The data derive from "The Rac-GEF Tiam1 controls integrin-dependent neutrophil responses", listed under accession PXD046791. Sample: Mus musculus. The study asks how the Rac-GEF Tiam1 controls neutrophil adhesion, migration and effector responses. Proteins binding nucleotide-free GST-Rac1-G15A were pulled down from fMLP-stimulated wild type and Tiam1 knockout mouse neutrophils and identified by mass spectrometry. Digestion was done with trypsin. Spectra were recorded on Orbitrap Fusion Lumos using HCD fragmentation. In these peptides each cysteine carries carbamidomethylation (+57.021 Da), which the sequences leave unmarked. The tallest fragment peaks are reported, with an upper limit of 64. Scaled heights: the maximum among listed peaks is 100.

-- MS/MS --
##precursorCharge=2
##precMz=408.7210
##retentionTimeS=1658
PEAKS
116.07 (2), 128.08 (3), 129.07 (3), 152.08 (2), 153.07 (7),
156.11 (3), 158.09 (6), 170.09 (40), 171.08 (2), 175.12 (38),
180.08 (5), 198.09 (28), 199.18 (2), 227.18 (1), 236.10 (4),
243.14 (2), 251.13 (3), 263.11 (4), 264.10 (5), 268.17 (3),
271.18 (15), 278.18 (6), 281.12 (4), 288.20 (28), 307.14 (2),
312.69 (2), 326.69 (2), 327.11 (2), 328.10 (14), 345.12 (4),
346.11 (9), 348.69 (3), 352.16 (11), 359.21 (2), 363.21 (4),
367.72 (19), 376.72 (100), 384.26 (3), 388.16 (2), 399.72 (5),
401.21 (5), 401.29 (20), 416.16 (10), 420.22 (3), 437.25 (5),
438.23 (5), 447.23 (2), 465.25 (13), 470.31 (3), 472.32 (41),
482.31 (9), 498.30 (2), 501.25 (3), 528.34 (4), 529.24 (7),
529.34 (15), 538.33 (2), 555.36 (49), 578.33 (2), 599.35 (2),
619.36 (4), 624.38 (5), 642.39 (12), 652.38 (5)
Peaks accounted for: 175.12 is y(1) +R; 288.20 is y(2) +L; 401.29 is y(3) +L; 472.32 is y(4) +A; 619.36 is y(5) +M[Oxidation]; 129.07 is b(2) +GA; 198.09 is b(3) +S[Dehydrated]; 345.12 is b(4) +M[Oxidation]; 416.16 is b(5) +A; 529.24 is b(6) +L; 158.09 is y(1)-NH3; 271.18 is y(2)-NH3; 384.26 is y(3)-NH3; 555.36 is y(5)-CH4SO; 624.38 is y(6)-CH4SO; 180.08 is b(3)-H2O; 281.12 is b(4)-CH4SO; 327.11 is b(4)-H2O; 352.16 is b(5)-CH4SO; 465.25 is b(6)-CH4SO; 578.33 is b(7)-CH4SO; 170.09 is a(3); 388.16 is a(5); 501.25 is a(6); 376.72 is p-CH4SO(2+); 399.72 is p-H2O(2+); 199.18 is LL-CO internal; 227.18 is LL internal
First choice: GAS[Dehydrated]M[Oxidation]ALLR 65% / GAS[Dehydrated]AM[Oxidation]LLR 10% / something else 25%
Neutral mass: 815.427 Da